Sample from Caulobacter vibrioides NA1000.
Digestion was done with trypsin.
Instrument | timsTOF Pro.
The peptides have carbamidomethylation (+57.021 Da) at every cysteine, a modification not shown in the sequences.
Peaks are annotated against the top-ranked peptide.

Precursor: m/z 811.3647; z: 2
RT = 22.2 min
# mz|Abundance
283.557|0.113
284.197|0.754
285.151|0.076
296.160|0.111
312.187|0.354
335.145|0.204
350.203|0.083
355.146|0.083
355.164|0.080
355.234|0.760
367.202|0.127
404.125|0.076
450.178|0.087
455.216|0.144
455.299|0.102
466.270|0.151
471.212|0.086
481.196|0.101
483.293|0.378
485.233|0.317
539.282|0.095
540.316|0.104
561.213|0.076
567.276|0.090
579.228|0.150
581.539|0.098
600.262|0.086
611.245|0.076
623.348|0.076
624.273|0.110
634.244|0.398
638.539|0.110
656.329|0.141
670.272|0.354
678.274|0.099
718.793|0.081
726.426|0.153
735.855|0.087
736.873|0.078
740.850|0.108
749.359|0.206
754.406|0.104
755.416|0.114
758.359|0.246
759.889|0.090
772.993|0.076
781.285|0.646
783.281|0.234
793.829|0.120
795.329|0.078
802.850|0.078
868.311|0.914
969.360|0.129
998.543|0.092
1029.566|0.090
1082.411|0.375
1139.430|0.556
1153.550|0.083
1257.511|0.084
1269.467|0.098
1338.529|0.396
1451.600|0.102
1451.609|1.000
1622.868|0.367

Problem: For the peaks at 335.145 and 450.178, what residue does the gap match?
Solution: The spacing comes out at 115.033. That corresponds to aspartate (D), residue mass 115.027.

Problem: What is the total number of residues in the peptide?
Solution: 15 residues.

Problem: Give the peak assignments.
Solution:
y2 335.145
y3 450.178
y4 579.228
y6 781.285
y7 868.311
y9 1082.411
y10 1139.430
y11++ 634.244
y12 1338.529
y13 1451.609
b3 284.197
b4 355.234
b5 483.293
b6 540.316
b8 754.406
y4-H2O 561.213
b5-NH3 466.270
a5 455.299
parent-NH3++ 802.850

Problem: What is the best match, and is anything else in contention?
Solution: AVLAQGDVSSDEDCR
Posterior probability: 99%

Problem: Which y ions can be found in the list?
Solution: y2, y3, y4, y6, y7, y9, y10, y11, y12 and y13.

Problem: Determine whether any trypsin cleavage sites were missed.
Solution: It has none.